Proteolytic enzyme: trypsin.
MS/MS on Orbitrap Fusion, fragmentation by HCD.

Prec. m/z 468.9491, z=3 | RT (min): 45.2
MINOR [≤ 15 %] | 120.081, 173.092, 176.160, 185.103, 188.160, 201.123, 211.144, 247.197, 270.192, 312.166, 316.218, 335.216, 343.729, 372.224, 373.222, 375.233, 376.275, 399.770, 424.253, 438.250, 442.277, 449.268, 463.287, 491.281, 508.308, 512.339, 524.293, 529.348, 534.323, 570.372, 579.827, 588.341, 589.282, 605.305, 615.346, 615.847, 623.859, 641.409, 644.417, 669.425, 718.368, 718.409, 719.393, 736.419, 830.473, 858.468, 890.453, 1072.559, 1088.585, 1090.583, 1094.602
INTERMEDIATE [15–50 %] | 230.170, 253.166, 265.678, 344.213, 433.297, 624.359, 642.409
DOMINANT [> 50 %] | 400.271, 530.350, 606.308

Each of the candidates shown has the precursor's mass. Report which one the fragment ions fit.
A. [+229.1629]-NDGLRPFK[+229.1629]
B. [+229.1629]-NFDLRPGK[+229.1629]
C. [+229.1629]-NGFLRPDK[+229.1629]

B; [+229.1629]-NFDLRPGK[+229.1629].

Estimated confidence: firm, 99%
Interpreted peaks: b3 (606.308), y5^2+ (400.271), y3 (530.350), tag ion (230.170), y2 (433.297), b1 (344.213), y3^2+ (265.678), b2 (491.281), y1 (376.275), int LR (270.192), a2 (463.287), b5^2+ (438.250), y4-NH3^2+ (335.216), b4 (719.393), y4^2+ (343.729), a1 (316.218), y4-NH3 (669.425), b3-NH3 (589.282), b5-NH3 (858.468), immonium F (120.081), y6-NH3^2+ (449.268), y3-H2O (512.339)